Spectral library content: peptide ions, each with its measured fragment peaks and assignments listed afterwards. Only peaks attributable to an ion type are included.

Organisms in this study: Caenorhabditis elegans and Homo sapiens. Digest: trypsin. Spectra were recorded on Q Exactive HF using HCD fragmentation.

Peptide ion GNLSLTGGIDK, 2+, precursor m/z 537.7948
84.082  18 [imm. K-17] / 86.097  93 [imm. L/I] / 87.056  6 [imm. N] / 129.102  25 [y1-18] / 130.086  11 [y1-17] /
144.076  5 [a2] / 147.113  25 [y1] / 155.045  25 [b2-17] / 172.072  100 [b2] / 173.129  22 [LS-28 internal] /
183.113  10 [LS-18 internal] / 197.129  7 [LT-18 internal] / 200.139  5 [NL-28 internal] / 201.123  19 [LS internal] / 215.138  12 [LT internal] /
216.097  9 [TGG internal] / 228.133  6 [NL internal] / 229.117  6 [ID internal] / 257.159  9 [a3] / 262.139  27 [y2] /
285.155  12 [b3] / 355.161  10 [b4-17] / 432.244  10 [y4] / 489.267  26 [y5] / 590.315  43 [y6] /
703.399  34 [y7] / 790.431  48 [y8] / 903.512  6 [y9]
Match confidence: almost certain

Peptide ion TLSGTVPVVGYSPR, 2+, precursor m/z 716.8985
131.082  4 [GT-28 internal] / 136.076  9 [imm. Y] / 159.076  6 [GT internal] / 173.129  9 [LS-28 internal] / 175.119  15 [y1] /
183.113  15 [LS-18 internal] / 187.144  56 [a2] / 197.129  10 [b2-18] / 201.124  15 [LS internal] / 215.139  21 [b2] /
228.098  11 [SGT-18 internal] / 246.108  6 [SGT internal] / 255.144  4 [y2-17] / 272.168  5 [y2] / 296.196  5 [VPV internal] /
302.170  4 [b3] / 341.181  6 [b4-18] / 359.200  5 [y3] / 437.745  3 [y8^2+] / 442.229  10 [b5-18] /
541.296  4 [b6-18] / 579.288  11 [y5] / 678.361  9 [y6] / 874.479  100 [y8] / 973.551  11 [y9] /
1074.589  5 [b11] / 1131.632  8 [y11] / 1161.595  6 [b12] / 1218.645  28 [y12]
Match confidence: almost certain

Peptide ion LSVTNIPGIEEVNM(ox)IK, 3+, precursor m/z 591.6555
127.087  15 [PG-28 internal] / 129.102  17 [y1-18] / 130.086  19 [y1-17] / 147.113  33 [y1] / 155.082  100 [PG internal] /
173.128  29 [a2] / 183.113  32 [b2-18] / 187.108  14 [SV internal] / 198.087  18 [TN-18 internal] / 200.140  24 [NI-28 internal] /
201.124  42 [b2] / 216.098  79 [TN internal] / 228.134  20 [NI internal] / 241.082  12 [EE-18 internal] / 259.093  18 [EE internal] /
260.196  26 [y2] / 262.086  27 [NM(ox) internal] / 268.166  48 [IPG internal] / 282.181  30 [b3-18] / 297.155  27 [VTN-18 internal] /
315.168  25 [VTN internal] / 329.182  28 [TNI internal] / 343.235  15 [y3-64] / 361.152  15 [VNM(ox) internal] / 383.229  20 [b4-18] /
397.206  34 [PGIE internal] / 402.199  14 [SVTN internal] / 407.232  25 [y3] / 457.277  29 [y4-64] / 497.272  45 [b5-18] /
498.260  28 [b5-17] / 504.246  13 [y4-17] / 515.282  40 [b5] / 521.276  73 [y4] / 526.251  22 [PGIEE internal] /
541.298  25 [y10-64^2+] / 556.346  30 [y5-64] / 573.297  35 [y10^2+] / 610.358  23 [b6-18] / 611.346  24 [b6-17] /
620.345  48 [y5] / 628.368  35 [b6] / 685.391  39 [y6-64] / 749.386  48 [y6] / 782.445  23 [b8] /
814.429  52 [y7-64] / 860.419  12 [y7-18] / 878.430  60 [y7] / 984.537  21 [y9-64] / 1048.539  24 [y9] /
1081.587  28 [y10-64] / 1145.580  25 [y10]
Match confidence: almost certain

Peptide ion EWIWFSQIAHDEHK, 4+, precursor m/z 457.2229
129.102  49 [y1-18] / 130.086  37 [y1-17] / 147.113  64 [y1] / 159.092  100 [imm. W] / 216.098  64 [SQ internal] /
253.094  15 [HD internal] / 266.160  15 [y2-18] / 267.109  12 [EH internal] / 272.175  42 [WI-28 internal] / 284.171  25 [y2] /
288.135  24 [a2] / 298.118  41 [b2-18] / 300.170  14 [WI internal] / 316.129  53 [b2] / 324.147  12 [y5-18^2+] /
329.182  11 [SQI internal] / 333.155  19 [y5^2+] / 368.671  12 [y6^2+] / 382.135  13 [HDE internal] / 411.201  19 [b3-18] /
413.213  13 [y3] / 425.215  13 [y7^2+] / 429.212  20 [b3] / 480.238  12 [y8-18^2+] / 480.734  20 [y8-17^2+] /
523.752  15 [y9-18^2+] / 528.242  22 [y4] / 532.759  29 [y9^2+] / 597.290  18 [b4-18] / 665.304  27 [y5] /
736.339  38 [y6] / 849.424  23 [y7]
Match confidence: almost certain

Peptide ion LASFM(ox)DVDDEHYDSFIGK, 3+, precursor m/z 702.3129
147.113  38 [y1] / 157.134  74 [a2] / 185.129  67 [b2] / 186.123  24 [y2-18] / 187.108  23 [y2-17] /
204.135  100 [y2] / 254.150  16 [b3-18] / 272.161  17 [b3] / 317.219  31 [y3] / 410.139  12 [FM(ox)D internal] /
497.169  14 [SFM(ox)D internal] / 551.319  19 [y5] / 605.774  14 [y10^2+] / 663.287  18 [y11^2+] / 666.349  16 [y6] /
712.822  14 [y12^2+] / 713.324  15 [y12^2+ M+1] / 770.339  29 [y13^2+] / 811.857  13 [y14-64^2+] / 829.410  32 [y7] /
843.848  22 [y14^2+] / 966.466  20 [y8] / 1210.548  12 [y10] / 1325.558  27 [y11]
Match confidence: almost certain

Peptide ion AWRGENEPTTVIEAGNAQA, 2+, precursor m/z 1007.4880
172.072  17 [GN internal] / 186.088  12 [NA internal] / 200.103  100 [y2-18] / 201.088  63 [y2-17] / 201.123  16 [TV internal] /
218.113  44 [y2] / 226.084  13 [EN-18 internal] / 243.109  44 [AGN internal] / 243.135  19 [IE internal] / 244.093  12 [EN internal] /
289.151  16 [y3] / 314.144  38 [NAQ internal] / 399.223  13 [PTTV internal] / 414.225  13 [b3] / 443.189  27 [y5-17] /
512.235  16 [b9-18^2+] / 562.762  26 [b10-18^2+] / 600.295  13 [b5] / 612.297  39 [b11-18^2+] / 621.298  22 [b11^2+] /
714.341  25 [b6] / 815.377  26 [a7] / 843.378  73 [b7] / 898.935  18 [b17^2+] / 1041.468  13 [b9] /
1124.515  21 [b10-18] / 1142.516  25 [b10] / 1213.593  54 [a11] / 1224.579  14 [b11-17] / 1241.594  77 [b11] /
1326.683  44 [a12] / 1354.675  51 [b12] / 1483.709  69 [b13] / 1526.761  15 [a14] / 1554.745  22 [b14] /
1611.775  27 [b15] / 1725.815  18 [b16] / 1768.849  21 [a17] / 1796.847  15 [b17]
Match confidence: almost certain